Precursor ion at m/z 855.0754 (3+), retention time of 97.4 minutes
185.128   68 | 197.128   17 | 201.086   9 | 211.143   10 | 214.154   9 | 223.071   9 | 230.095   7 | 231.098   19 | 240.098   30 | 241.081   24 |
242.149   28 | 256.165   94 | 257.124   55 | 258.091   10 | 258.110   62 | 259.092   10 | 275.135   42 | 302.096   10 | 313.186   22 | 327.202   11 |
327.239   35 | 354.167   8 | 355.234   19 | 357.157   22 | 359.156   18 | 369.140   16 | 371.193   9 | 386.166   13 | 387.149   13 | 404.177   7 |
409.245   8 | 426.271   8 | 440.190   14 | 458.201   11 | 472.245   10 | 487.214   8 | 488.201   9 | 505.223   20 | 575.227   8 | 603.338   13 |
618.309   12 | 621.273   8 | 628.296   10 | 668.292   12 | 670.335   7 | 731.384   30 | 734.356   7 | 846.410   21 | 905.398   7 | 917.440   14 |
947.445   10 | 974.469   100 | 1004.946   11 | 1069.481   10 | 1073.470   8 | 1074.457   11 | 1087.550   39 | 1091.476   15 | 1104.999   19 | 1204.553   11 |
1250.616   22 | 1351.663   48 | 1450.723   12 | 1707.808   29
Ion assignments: 974.469 is y10; 256.165 is b3; 185.128 is b2; 1351.663 is y13; 1087.550 is y11; 327.239 is a4; 731.384 is y7; 1707.808 is y16; 313.186 is internal AAVA; 357.157 is internal PC[Carbamidomethyl]V; 1250.616 is y12; 846.410 is y8; 355.234 is b4; 1104.999 is y21^2; 917.440 is y9; 1450.723 is y14; 1004.946 is y19^2; 1069.481 is y20^2; 302.096 is internal EDG; 258.091 is internal PC[Carbamidomethyl]; 947.445 is y18^2; 201.086 is internal AE; 409.245 is y3; 426.271 is b5; 621.273 is internal PC[Carbamidomethyl]VTY; 734.356 is internal PC[Carbamidomethyl]VTYI; 230.095 is internal PC[Carbamidomethyl]-28; 670.335 is b7
Best match: IAAVAEDGEPC[Carbamidomethyl]VTYIGADGAGHYVK
ID confidence: 99%
Competing matches: -
PTMs: carbamidomethylation on C11 | Chemical formula: C112H171N29O38S | Monoisotopic mass: 2562.2061 Da | Mass error: -0.7 ppm | Cleavages seen: 16 of 24 | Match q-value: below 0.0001 | Taxon: Escherichia coli
Likely co-fragmented peptide: QLEEQGYGWLTEQQ/2 at m/z 854.89, with 242.149 is b2; 275.135 is y2; 371.193 is b3; 404.177 is y3; 505.223 is y4; 618.309 is y5; 628.296 is b5; 905.398 is b8; 1091.476 is b9

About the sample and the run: The study's record names Escherichia coli and Bacillus subtilis subsp. subtilis 6051-HGW. Conditions of this sample: strain: K12; material: cells; medium: M9 minimal medium with glucose; treatment: glucose-2-13C labeling; dose: 0% 13C2 glucose (natural abundance). Enzymatic digestion was performed using trypsin. Acquired on Q Exactive Plus with HCD.